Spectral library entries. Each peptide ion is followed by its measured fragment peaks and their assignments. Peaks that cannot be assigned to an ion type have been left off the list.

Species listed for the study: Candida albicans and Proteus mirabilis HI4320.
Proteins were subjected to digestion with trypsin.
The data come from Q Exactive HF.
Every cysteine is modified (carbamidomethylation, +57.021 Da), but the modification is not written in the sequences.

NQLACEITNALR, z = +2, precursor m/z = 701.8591
```text
175.120 (1.000) (y1)
226.082 (0.557) (b2-NH3)
243.109 (0.864) (b2)
356.194 (0.395) (b3)
687.419 (0.322) (y6)
816.448 (0.699) (y7)
976.487 (0.580) (y8)
1047.524 (0.727) (y9)
1160.611 (0.588) (y10)
```
Confidence: 99%

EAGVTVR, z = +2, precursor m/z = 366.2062
```text
129.066 (0.603) (internal AG)
158.092 (0.180) (y1-NH3)
173.128 (0.184) (internal VT-CO)
175.119 (0.625) (y1)
183.077 (0.105) (b2-H2O)
183.113 (0.113) (internal VT-H2O)
201.124 (0.076) (internal VT)
240.098 (0.416) (b3-H2O)
258.110 (0.059) (b3)
357.226 (0.071) (y3-H2O)
358.207 (0.097) (y3-NH3)
375.235 (1.000) (y3)
474.303 (0.745) (y4)
531.330 (0.091) (y5)
585.334 (0.113) (y6-NH3)
602.359 (0.044) (y6)
```
Confidence: 99%

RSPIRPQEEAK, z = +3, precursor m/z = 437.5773
```text
129.103 (1.000) (y1-H2O)
130.087 (0.734) (y1-NH3)
147.113 (0.480) (y1)
200.140 (0.067) (y2-H2O)
201.124 (0.051) (y2-NH3)
218.150 (0.335) (y2)
226.118 (0.116) (internal PQ)
227.115 (0.103) (b2-NH3)
244.141 (0.132) (b2)
305.694 (0.049) (b5++)
355.160 (0.101) (internal PQE)
418.250 (0.057) (b7++)
426.283 (0.075) (a4)
454.276 (0.139) (b4)
482.773 (0.193) (b8++)
484.206 (0.047) (internal PQEE)
538.780 (0.058) (b9-NH3++)
547.291 (0.332) (b9++)
568.812 (0.119) (y10-H2O++)
582.806 (0.054) (b10++)
593.359 (0.227) (b5-NH3)
818.456 (0.050) (b7-NH3)
```
Confidence: 99%